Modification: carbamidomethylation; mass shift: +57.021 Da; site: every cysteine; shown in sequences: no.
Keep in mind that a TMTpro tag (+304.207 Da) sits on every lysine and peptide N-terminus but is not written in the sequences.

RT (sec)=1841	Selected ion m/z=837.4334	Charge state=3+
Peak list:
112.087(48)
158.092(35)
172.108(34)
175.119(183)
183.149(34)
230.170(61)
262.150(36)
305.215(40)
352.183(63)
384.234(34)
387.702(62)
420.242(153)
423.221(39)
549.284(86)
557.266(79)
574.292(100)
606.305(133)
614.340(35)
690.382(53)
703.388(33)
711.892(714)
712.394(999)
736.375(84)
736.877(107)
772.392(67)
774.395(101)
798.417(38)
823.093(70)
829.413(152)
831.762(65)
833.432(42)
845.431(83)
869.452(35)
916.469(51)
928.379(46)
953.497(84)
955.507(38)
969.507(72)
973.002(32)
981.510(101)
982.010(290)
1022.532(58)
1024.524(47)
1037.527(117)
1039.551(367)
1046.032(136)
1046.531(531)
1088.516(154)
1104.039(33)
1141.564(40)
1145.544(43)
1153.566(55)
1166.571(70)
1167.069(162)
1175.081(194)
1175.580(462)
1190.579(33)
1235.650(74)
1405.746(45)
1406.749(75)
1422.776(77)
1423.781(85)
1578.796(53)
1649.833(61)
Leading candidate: DEGPAAAGDGLGRPLGPTPSQSR - 0.99
Theoretical neutral mass: 2509.2846 Da
Precursor error: -2.5 ppm
Explained intensity: 63%
Backbone bonds with an ion: 14 of 22
Protein match: Solute carrier family 12 member 2 (SLC12A2, P55011)
Residues the ladder does not order: P4-A5, G8-D9, L11-R13, P14-L15, P17-T18, P19-Q21
Peak annotations: 112.087 (imm. R-NH3); 158.092 (y1-NH3); 175.119 (y1); 262.150 (y2); 305.215 (cleaved tag); 384.234 (internal GLGR); 420.242 (b1); 549.284 (b2); 557.266 (y5-NH3); 574.292 (y5); 606.305 (b3); 711.892 (y14(2+)); 712.394 (y14(2+) 13C); 736.375 (b13(2+)); 736.877 (b13(2+) 13C); 772.392 (y7); 774.395 (b5); 829.413 (y8); 831.762 (prec-NH3(3+)); 833.432 (y17(2+)); 845.431 (b6); 916.469 (b7); 973.002 (y21-NH3(2+)); 981.510 (y21(2+)); 1022.532 (y10-NH3); 1037.527 (y22-NH3(2+)); 1039.551 (y10); 1046.032 (y22(2+)); 1088.516 (b9); 1145.544 (b10); 1235.650 (y12-NH3); 1405.746 (y14-NH3); 1406.749 (y14-NH3 13C); 1422.776 (y14); 1423.781 (y14 13C)

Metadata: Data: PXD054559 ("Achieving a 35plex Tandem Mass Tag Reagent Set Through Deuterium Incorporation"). The specimen is from Homo sapiens. Sample conditions: material: cells. Digestion: trypsin. Which fragmentation method? HCD.